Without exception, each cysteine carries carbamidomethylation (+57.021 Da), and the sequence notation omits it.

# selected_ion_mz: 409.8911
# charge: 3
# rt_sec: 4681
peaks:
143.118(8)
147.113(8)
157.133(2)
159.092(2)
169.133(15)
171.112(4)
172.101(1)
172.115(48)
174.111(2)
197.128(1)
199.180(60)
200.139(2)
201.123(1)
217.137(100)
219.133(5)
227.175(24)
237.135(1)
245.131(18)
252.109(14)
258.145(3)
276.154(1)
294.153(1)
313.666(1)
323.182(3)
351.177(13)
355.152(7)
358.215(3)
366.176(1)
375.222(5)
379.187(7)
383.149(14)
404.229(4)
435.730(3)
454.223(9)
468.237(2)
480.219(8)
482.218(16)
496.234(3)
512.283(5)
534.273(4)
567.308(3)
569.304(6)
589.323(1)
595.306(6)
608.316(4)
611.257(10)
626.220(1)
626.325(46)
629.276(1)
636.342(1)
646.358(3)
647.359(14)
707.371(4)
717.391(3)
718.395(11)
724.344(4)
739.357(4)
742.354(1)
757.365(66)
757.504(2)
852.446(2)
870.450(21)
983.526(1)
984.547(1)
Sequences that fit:
- MILLMGGHVEK | 0.99
Modifications: none | Formula: C54H94N14O14S2 | Error: -0.1 ppm | Share of listed intensity explained: 67% | Bonds covered: 9 of 10 | Measured neutral mass: 1226.651 Da | Order taken from the database: M1-I2
Fragment annotation:
m/z 147.11: y1
m/z 276.15: y2
m/z 375.22: y3
m/z 512.28: y4
m/z 569.30: y5
m/z 626.33: y6
m/z 313.67: y6++
m/z 757.37: y7
m/z 379.19: y7++
m/z 870.45: y8
m/z 435.73: y8++
m/z 983.53: y9
m/z 245.13: b2
m/z 358.22: b3
m/z 258.15: y2-H2O
m/z 608.32: y6-H2O
m/z 739.36: y7-H2O
m/z 852.45: y8-H2O
m/z 217.14: a2
m/z 199.18: internal-IL-CO
m/z 227.18: internal-IL
m/z 237.14: internal-HV
m/z 252.11: internal-GGH
m/z 294.15: internal-GHV
m/z 351.18: internal-GGHV
m/z 366.18: internal-HVE
m/z 383.15: internal-MGGH

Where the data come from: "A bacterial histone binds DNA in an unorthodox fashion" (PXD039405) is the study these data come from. Recorded for this sample: organism: Bdellovibrio bacteriovorus; material: cells; extract: whole cell extract; method: Q Exactive, HCD, 120 min gradient. Peptides were produced with trypsin as the protease. Fragmentation | HCD.